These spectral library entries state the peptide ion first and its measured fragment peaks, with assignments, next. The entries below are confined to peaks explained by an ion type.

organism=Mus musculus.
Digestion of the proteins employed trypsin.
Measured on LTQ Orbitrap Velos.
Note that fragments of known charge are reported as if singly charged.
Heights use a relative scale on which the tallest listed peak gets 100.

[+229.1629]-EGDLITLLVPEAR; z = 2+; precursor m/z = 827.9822
112.087(5) [immonium R-NH3]
158.093(7) [y1-NH3]
175.119(37) [y1]
199.109(5) [internal PE-CO]
215.139(4) [internal IT]
227.103(13) [internal PE]
229.130(7) [y2-NH3]
230.170(40) [cleaved tag]
246.156(57) [y2]
298.140(8) [internal PEA]
310.212(3) [internal LVP]
328.224(7) [internal LIT]
331.218(15) [a1]
359.213(18) [b1]
416.235(5) [b2]
441.305(3) [internal LITL]
455.226(26) [y4-NH3]
472.252(30) [y4]
531.261(69) [b3]
571.320(7) [y5]
616.350(3) [a4]
644.345(33) [b4]
684.409(10) [y6]
729.435(8) [a5]
757.430(28) [b5]
797.493(9) [y7]
840.467(24) [b6-H2O]
858.478(40) [b6]
898.536(23) [y8]
943.569(3) [a7]
953.554(11) [b7-H2O]
971.561(39) [b7]
1011.621(11) [y9]
1084.647(30) [b8]
1124.705(39) [y10]
1183.717(13) [b9]
1296.758(21) [y12]
1654.959(100) [prec]
Assignment confidence: 0.99

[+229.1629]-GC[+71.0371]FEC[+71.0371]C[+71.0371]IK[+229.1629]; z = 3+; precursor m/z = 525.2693
120.082(26) [immonium F]
230.172(77) [cleaved tag]
376.277(100) [y1]
489.365(38) [y2]
608.311(20) [b3]
663.414(33) [y3]
737.345(71) [b4]
Assignment confidence: 0.99

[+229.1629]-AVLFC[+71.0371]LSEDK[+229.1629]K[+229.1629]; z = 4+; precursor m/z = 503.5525
120.081(40) [immonium F]
400.277(19) [b2]
424.786(25) [y3^2]
489.315(26) [y4^2]
513.359(58) [b3]
660.426(85) [b4]
834.483(14) [b5]
1064.637(100) [y5]
1177.722(69) [y6]
1351.771(40) [y7]
Assignment confidence: 0.99